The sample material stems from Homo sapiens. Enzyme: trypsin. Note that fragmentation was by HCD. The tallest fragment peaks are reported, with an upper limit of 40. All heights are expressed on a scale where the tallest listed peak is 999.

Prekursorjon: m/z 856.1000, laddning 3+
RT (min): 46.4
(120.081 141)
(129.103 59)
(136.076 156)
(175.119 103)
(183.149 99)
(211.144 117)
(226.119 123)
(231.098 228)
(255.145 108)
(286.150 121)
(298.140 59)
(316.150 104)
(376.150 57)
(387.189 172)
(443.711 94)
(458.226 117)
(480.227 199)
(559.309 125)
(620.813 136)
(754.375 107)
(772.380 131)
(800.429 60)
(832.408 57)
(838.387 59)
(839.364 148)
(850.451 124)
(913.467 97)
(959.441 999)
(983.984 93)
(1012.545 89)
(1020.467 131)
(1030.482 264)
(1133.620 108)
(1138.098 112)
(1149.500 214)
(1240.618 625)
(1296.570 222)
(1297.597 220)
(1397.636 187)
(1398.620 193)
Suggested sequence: DSLAAASGVLGGPQTPLAPEEETQAR as its M+1 isotope (fairly confident)
Modified residues: none
Theoretical neutral mass: 2564.2718 Da
Intensity explained: 56%
Bond coverage: 8 of 25
Identified fragments:
- 175.119: y1 +R
- 959.441: y8
- 480.227: y8++
- 1030.482: y9 +A
- 1240.618: y11 +PL
- 620.813: y11++
- 316.150: b3 +DSL
- 387.189: b4 +A
- 458.226: b5 +A
- 772.380: b9
- 832.408: y16-NH3++
- 298.140: b3-H2O
- 754.375: b9-H2O
- 183.149: internal PL-CO
- 211.144: internal PL
- 226.119: internal PQ
- 231.098: internal ET